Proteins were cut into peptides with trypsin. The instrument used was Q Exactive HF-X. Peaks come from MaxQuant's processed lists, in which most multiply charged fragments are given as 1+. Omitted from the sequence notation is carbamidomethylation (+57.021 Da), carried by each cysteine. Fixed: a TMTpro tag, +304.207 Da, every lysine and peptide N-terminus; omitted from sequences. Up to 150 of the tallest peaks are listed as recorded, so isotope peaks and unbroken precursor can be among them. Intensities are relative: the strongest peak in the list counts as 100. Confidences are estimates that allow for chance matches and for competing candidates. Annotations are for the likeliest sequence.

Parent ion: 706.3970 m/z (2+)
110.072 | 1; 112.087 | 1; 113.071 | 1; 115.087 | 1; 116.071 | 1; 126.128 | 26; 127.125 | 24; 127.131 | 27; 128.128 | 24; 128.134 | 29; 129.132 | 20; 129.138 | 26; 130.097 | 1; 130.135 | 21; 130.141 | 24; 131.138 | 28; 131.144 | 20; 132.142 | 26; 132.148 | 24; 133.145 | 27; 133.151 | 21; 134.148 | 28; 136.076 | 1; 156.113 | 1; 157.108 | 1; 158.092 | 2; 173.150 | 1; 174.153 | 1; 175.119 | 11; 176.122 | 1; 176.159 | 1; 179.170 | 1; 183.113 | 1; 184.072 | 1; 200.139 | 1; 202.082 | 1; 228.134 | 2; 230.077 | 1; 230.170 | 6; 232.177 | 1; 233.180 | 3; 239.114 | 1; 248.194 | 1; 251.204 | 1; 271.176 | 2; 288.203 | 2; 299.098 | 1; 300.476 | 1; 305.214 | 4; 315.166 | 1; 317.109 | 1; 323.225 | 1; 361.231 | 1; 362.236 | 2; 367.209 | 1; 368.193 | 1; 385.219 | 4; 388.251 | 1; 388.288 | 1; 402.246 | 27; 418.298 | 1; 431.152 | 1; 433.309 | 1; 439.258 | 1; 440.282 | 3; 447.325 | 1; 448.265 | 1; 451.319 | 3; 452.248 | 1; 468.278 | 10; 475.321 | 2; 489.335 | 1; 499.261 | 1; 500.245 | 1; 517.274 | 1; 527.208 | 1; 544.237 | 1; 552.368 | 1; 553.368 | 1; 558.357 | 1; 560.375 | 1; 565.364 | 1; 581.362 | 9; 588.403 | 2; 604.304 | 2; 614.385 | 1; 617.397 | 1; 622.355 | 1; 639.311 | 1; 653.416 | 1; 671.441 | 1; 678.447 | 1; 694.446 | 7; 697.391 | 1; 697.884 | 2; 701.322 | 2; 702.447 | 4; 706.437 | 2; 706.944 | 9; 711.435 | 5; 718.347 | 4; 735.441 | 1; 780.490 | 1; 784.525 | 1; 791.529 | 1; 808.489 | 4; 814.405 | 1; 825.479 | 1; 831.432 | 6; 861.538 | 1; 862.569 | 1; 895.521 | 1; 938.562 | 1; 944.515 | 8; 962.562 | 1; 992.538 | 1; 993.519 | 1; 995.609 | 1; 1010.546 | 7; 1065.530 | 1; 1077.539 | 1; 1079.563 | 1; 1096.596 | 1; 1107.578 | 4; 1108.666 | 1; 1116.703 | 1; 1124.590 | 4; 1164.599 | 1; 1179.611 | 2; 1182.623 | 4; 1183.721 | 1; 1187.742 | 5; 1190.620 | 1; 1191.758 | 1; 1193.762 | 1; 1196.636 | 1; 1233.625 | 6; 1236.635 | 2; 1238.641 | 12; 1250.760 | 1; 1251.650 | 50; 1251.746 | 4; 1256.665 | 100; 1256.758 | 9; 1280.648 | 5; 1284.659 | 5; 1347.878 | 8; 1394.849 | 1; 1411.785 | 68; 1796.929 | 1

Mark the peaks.
112.087 immonium R-NH3; 126.128 reporter ion; 127.125 reporter ion; 127.131 reporter ion; 128.128 reporter ion; 128.134 reporter ion; 129.132 reporter ion; 129.138 reporter ion; 130.135 reporter ion; 130.141 reporter ion; 131.138 reporter ion; 131.144 reporter ion; 132.142 reporter ion; 132.148 reporter ion; 133.145 reporter ion; 133.151 reporter ion; 134.148 reporter ion; 136.076 immonium Y; 157.108 y1-H2O; 158.092 y1-NH3; 175.119 y1; 176.122 y1 isotope; 271.176 y2-NH3; 288.203 y2; 299.098 internal-NSD-H2O; 305.214 whole tag; 315.166 internal-LNS; 317.109 internal-NSD; 385.219 y3-NH3; 402.246 y3; 431.152 internal-NSDN; 440.282 a1; 468.278 b1; 499.261 y4-H2O; 500.245 y4-NH3; 517.274 y4; 553.368 a2; 581.362 b2; 604.304 y5; 694.446 b3; 697.391 p-H2O 2+; 697.884 p-NH3 2+; 701.322 y6-NH3; 718.347 y6; 780.490 a4; 808.489 b4; 814.405 y7-NH3; 831.432 y7; 895.521 b5; 944.515 y8; 992.538 b6-H2O; 993.519 b6-NH3; 1010.546 b6; 1096.596 a7; 1124.590 b7; 1411.785 p

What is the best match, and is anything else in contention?
- YLLNSDNLR 0.99

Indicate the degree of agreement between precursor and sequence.
The computed m/z is 706.3969; the error is therefore +0.2 ppm.